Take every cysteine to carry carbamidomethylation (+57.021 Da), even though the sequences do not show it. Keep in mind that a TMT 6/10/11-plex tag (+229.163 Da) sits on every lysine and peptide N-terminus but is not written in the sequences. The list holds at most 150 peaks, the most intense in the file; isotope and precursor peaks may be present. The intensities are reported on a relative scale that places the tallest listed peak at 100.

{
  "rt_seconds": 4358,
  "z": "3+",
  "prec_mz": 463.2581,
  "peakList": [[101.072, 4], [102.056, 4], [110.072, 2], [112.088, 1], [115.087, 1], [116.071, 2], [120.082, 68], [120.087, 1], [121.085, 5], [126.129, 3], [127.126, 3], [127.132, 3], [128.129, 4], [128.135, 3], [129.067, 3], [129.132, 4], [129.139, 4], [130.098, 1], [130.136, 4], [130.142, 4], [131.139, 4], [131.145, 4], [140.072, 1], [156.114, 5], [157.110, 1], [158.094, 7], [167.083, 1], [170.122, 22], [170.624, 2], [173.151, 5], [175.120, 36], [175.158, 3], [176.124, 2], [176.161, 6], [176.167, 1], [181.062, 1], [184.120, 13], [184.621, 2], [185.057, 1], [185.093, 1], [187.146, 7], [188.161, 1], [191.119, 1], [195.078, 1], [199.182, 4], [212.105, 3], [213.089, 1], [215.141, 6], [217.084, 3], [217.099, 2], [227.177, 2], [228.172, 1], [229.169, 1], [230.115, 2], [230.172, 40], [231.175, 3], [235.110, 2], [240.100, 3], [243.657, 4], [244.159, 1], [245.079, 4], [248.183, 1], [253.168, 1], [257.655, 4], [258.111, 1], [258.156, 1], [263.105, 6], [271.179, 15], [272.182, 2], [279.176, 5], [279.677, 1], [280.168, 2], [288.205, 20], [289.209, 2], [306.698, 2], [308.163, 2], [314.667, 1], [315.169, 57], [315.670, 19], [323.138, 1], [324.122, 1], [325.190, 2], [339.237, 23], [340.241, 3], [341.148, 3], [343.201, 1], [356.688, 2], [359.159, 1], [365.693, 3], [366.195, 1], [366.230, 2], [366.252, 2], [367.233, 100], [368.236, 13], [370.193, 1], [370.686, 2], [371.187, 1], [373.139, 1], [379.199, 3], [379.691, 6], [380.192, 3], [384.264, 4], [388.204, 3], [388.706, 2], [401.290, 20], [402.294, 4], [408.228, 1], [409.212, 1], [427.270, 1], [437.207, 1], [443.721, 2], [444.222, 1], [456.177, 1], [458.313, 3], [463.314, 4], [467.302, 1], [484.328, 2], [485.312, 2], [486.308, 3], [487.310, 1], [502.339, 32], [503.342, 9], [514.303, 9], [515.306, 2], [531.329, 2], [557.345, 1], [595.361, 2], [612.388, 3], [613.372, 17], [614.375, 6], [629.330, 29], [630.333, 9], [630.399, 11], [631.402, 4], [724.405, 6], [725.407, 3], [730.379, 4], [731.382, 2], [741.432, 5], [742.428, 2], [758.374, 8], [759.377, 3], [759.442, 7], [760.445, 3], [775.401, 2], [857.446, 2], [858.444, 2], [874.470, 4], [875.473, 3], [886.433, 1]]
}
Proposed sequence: HFDEQTLLR 99%
PTMs: only the fixed ones; Precursor error: +4.8 ppm; Share of listed intensity explained: 85%; Cleavages seen: 8 of 8; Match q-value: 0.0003; Protein match: Glutamyl-tRNA(Gln) amidotransferase subunit A (gatA, B8FXM3)
Fragment matches:
y1: 175.120
y2: 288.205
y3: 401.290
y4: 502.339
y5: 630.399
y6: 759.442
y7: 874.470
b1: 367.233
b1(2+): 184.120
b2: 514.303
b2(2+): 257.655
b3: 629.330
b3(2+): 315.169
b4: 758.374
b4(2+): 379.691
b5: 886.433
b5(2+): 443.721
y1-H2O: 157.110
y1-NH3: 158.094
y2-NH3: 271.179
y3-NH3: 384.264
y4-H2O: 484.328
y4-NH3: 485.312
y5-H2O: 612.388
y5-NH3: 613.372
y5-H2O(2+): 306.698
y6-H2O: 741.432
y7-NH3: 857.446
b4-H2O(2+): 370.686
a1: 339.237
a2: 486.308
a4: 730.379
a5: 858.444
internal TL-CO: 187.146
internal LL-CO: 199.182
internal QT-H2O: 212.105
internal TL: 215.141
internal DE-CO: 217.084
internal LL: 227.177
internal QT: 230.115
internal FD-CO: 235.110
internal EQ-H2O: 240.100
internal DE: 245.079
internal EQ: 258.111
internal FD: 263.105
internal QTL-H2O: 325.190
internal EQT-H2O: 341.148
internal QTL: 343.201
internal EQT: 359.159
internal DEQ: 373.139
Imm-Q: 101.072
Imm-E: 102.056
Imm-H: 110.072
Imm-R-NH3: 112.088
Imm-F: 120.082
cleaved tag: 230.172
reporter ion: 126.129
reporter ion: 127.126
reporter ion: 127.132
reporter ion: 128.129
reporter ion: 128.135
reporter ion: 129.132
reporter ion: 129.139
reporter ion: 130.136
reporter ion: 130.142
reporter ion: 131.139
reporter ion: 131.145
Imm-F iso1: 121.085
y1 iso1: 176.124
b1(2+) iso1: 184.621
cleaved tag iso1: 231.175
b2(2+) iso1: 258.156
y2-NH3 iso1: 272.182
y2 iso1: 289.209
b3(2+) iso1: 315.670
a1 iso1: 340.241
b1 iso1: 368.236
b4-H2O(2+) iso1: 371.187
b4(2+) iso1: 380.192
y3 iso1: 402.294
b5(2+) iso1: 444.222
a2 iso1: 487.310
y4 iso1: 503.342
b2 iso1: 515.306
y5-NH3 iso1: 614.375
b3 iso1: 630.333
y5 iso1: 631.402
a4 iso1: 731.382
y6-H2O iso1: 742.428
b4 iso1: 759.377
y6 iso1: 760.445
y7 iso1: 875.473

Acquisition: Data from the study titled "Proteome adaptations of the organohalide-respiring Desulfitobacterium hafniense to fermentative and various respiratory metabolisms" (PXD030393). Sample: Desulfitobacterium hafniense DCB-2. Conditions of this sample: strain: DCB-2; material: cells; extract: OFF-Gel peptide fraction; fraction: 05. Protease: trypsin. Acquired on Orbitrap Fusion Lumos with HCD.